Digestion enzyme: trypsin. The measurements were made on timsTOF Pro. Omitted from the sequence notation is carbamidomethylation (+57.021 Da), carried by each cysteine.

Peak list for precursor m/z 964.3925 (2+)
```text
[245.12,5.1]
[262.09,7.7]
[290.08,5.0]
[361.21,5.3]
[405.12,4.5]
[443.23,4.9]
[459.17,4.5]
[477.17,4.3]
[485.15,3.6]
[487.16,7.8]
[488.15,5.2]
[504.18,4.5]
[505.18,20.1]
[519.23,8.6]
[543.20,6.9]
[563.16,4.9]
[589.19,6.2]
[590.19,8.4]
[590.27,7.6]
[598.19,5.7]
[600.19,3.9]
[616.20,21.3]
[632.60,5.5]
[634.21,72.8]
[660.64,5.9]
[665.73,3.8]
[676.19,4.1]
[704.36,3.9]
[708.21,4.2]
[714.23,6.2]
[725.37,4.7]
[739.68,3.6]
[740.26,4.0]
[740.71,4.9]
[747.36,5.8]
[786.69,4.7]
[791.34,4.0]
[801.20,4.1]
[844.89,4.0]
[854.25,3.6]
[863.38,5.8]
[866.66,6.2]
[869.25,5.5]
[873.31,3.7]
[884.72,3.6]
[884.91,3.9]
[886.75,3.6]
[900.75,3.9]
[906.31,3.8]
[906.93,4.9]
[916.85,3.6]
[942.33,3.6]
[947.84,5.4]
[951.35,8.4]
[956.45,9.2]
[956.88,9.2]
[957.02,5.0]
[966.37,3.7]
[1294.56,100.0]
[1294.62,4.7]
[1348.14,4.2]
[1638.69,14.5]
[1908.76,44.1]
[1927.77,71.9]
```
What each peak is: 519.23 = y4, 590.27 = y5 +A, 863.38 = y7 +CL, 1294.56 = y11, 1638.69 = y14 +NTE, 290.08 = b2 +CE, 634.21 = b5 +NTE, 951.35 = b8 +PGY, 487.16 = b4-H2O, 488.15 = b4-NH3, 616.20 = b5-H2O, 262.09 = a2, 1927.77 = precursor
Peptide: CENTEPGYNCLACPSR [high, 90%]
Chemical formula: C76H118N24O29S3
Error: +2.4 ppm
Share of listed intensity explained: 53%
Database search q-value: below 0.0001
Stretches of unproven order: C1-E2, N3-E5, P6-Y8, C10-L11, C13-R16